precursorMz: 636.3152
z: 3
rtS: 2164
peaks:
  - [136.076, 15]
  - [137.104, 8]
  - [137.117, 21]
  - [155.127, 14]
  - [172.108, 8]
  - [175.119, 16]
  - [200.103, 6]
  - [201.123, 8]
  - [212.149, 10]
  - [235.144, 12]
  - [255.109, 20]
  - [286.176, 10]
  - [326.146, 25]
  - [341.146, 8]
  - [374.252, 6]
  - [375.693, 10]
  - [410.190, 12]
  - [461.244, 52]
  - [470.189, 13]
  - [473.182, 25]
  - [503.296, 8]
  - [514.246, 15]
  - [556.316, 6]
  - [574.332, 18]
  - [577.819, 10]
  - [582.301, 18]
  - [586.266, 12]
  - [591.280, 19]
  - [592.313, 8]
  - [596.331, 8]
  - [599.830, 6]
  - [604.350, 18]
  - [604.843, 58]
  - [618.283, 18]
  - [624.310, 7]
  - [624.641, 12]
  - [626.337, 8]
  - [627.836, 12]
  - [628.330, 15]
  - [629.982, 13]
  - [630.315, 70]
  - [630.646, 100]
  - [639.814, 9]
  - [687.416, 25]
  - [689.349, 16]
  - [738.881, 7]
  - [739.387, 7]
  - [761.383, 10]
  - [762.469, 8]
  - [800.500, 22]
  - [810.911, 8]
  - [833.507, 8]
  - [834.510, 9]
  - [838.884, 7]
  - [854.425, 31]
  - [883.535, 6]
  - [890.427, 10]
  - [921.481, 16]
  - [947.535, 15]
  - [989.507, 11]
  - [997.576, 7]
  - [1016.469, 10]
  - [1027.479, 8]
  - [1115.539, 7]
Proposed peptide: QASGSVVDK(+8)HEFQAETR(+10)
Confidence: 90%
Explained intensity: 35% | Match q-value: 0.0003 | From protein: Heat shock protein 75 kDa, mitochondrial (Trap1, A1Z6L9) | Protein positions: 57-73 | Organism: Drosophila melanogaster | Neutral mass: 1905.924 Da | Order not shown by the fragments: Q1-A2, G4-S5, F12-E15, T16-R17
Annotation:
m/z 286.176: y2 +TR(+10)
m/z 761.383: y6
m/z 890.427: y7 +E
m/z 1027.479: y8 +H
m/z 514.246: y8 2+
m/z 582.301: y9 2+ +K(+8)
m/z 639.814: y10 2+ +D
m/z 689.349: y11 2+ +V
m/z 738.881: y12 2+ +V
m/z 810.911: y14 2+ +GS
m/z 854.425: y15 2+ +S
m/z 200.103: b2 +QA
m/z 326.146: b4-H2O
m/z 172.108: a2
m/z 630.315: prec-H2O 3+
m/z 630.646: prec-NH3 3+
m/z 739.387: y12 2+ iso1

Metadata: Organism: Drosophila melanogaster. Sample conditions: strain: S2R+; material: cells; silac mix: Hakai knockdown (heavy) vs lacZ control knockdown (light), forward. Peptides were produced with trypsin as the protease. MS/MS on Q Exactive Plus, fragmentation by HCD.